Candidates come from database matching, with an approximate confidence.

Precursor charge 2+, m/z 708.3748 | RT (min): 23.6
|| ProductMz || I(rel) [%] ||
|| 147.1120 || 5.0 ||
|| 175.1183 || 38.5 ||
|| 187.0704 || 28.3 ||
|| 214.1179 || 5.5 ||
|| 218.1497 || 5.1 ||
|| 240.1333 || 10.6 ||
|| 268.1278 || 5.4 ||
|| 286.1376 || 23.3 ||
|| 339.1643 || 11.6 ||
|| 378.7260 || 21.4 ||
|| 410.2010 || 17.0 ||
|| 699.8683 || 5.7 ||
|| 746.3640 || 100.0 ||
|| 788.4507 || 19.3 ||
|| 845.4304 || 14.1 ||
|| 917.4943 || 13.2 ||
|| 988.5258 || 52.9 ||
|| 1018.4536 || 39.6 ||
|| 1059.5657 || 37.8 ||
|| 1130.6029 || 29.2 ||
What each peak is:
| m/z | ion |
|---|---|
| 147.1120 | y1 |
| 218.1497 | y2 |
| 788.4507 | y7 |
| 917.4943 | y8 |
| 988.5258 | y9 |
| 1059.5657 | y10 |
| 1130.6029 | y11 |
| 187.0704 | b2 |
| 286.1376 | b3 |
| 268.1278 | b3-H2O |
| 339.1643 | b4-H2O |
| 410.2010 | b5-H2O |
| 699.8683 | prec-NH3 2+ |
| 214.1179 | internal AAA |
Top candidate: EGVAAAEAEELKAK
Confidence: 99%
Mods: none
Elemental formula: C60H102N16O23
Precursor error: +3.3 ppm
Bonds covered: 8 of 13
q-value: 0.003

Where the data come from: Cleavage enzyme: trypsin. Acquisition was done on Q Exactive HF.